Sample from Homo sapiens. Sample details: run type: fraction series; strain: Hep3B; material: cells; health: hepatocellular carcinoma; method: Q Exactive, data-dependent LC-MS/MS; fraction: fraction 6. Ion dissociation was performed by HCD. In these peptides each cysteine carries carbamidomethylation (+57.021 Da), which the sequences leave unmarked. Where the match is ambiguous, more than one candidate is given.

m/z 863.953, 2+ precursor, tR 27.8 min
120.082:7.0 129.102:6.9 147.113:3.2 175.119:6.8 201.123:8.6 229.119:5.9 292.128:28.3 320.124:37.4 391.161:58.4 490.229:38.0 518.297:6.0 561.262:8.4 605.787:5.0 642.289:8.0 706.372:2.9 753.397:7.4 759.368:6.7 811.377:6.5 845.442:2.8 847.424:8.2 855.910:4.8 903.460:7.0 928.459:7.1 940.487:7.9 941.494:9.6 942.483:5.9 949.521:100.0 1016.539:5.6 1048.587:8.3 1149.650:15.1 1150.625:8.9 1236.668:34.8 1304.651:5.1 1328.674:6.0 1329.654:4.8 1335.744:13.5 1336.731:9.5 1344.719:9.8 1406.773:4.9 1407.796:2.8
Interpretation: [Acetyl]-DYAVSTVPVADGLHLK 65%
Observed mass: 1725.891 Da
Fragment matches:
- y1-H2O, 129.102
- y1, 147.113
- y11, 1149.650
- y13, 1335.744
- y14, 1406.773